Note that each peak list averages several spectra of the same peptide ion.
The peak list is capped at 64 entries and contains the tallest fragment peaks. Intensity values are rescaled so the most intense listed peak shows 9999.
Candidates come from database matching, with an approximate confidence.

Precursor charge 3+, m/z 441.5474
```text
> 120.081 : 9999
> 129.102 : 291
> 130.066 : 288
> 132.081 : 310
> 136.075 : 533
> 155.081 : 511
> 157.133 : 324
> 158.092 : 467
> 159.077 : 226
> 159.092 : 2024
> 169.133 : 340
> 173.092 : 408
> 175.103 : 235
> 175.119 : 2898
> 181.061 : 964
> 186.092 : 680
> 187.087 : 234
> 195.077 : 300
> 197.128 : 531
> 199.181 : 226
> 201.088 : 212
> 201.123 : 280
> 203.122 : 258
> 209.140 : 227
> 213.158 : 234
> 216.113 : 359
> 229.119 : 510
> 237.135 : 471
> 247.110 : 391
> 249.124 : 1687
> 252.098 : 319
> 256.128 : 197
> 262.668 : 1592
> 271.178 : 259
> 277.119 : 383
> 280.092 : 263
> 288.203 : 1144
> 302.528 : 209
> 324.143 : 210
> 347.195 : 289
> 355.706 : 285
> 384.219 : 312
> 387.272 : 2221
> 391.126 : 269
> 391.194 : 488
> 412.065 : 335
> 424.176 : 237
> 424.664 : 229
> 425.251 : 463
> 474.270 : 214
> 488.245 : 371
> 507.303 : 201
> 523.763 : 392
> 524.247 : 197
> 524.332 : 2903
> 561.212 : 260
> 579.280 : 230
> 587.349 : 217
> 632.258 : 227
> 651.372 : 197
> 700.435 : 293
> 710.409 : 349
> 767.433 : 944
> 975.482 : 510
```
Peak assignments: 175.119: y1 | 288.203: y2 | 387.272: y3 | 524.332: y4 | 262.668: y4²⁺ | 710.409: y5 | 355.706: y5²⁺ | 767.433: y6 | 384.219: y6²⁺ | 975.482: y7 | 488.245: y7²⁺ | 523.763: y8²⁺ | 277.119: b2 | 158.092: y1-NH3 | 271.178: y2-NH3 | 507.303: y4-NH3 | 347.195: y5-NH3²⁺ | 579.280: y9-H2O²⁺ | 249.124: a2 | 173.092: int. EA-CO | 201.088: int. EA | 209.140: int. HV-CO | 213.158: int. VI | 237.135: int. HV | 252.098: int. AY[+44.9851]-CO | 280.092: int. AY[+44.9851] | 324.143: int. WH | 120.081: Imm-F | 136.075: Imm-Y | 159.092: Imm-W
Proposed sequence: FEAY[+44.9851]GWHVIR
Match confidence: 99%
Mods: nitration on Y4
Molecular formula: C62H83N17O16
Theoretical neutral mass: 1321.6204 Da
Matched intensity: 74%
Protein: Transketolase 1 (tktA, P27302)
Residues: 205-214
Taxon: Escherichia coli
Residues whose order the peaks leave open: F1-E2

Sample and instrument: The specimen is from Escherichia coli. Precursors were fragmented using HCD.